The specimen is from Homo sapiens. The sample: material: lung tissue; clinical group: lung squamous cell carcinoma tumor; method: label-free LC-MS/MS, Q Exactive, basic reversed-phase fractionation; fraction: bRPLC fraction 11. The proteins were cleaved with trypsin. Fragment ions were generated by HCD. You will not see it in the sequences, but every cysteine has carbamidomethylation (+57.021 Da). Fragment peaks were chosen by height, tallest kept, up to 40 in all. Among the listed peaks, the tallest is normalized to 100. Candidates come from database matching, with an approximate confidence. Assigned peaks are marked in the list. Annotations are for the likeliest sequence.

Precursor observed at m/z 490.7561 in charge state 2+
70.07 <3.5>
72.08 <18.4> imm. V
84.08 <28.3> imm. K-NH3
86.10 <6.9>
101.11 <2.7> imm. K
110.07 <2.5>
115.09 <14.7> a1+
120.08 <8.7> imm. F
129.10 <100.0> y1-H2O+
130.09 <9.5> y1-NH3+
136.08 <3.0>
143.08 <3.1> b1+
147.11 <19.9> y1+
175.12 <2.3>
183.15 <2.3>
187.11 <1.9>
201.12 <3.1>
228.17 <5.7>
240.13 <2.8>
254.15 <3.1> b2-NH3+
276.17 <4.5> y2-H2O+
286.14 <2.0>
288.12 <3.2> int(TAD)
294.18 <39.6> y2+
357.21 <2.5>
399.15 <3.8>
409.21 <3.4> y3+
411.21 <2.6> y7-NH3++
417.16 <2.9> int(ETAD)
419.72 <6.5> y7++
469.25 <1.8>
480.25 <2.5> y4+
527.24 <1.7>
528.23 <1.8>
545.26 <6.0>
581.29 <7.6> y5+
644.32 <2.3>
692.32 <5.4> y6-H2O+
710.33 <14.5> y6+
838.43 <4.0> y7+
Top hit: [+43.0058]-VKETADFK, probability 0.99
Molecular formula: C43H69N11O15; Monoisotopic mass: 979.4975 Da; Precursor mass error: +0.2 ppm; Share of listed intensity explained: 84%; Species: Homo sapiens; Measured neutral mass: 979.498 Da; Order taken from the database: none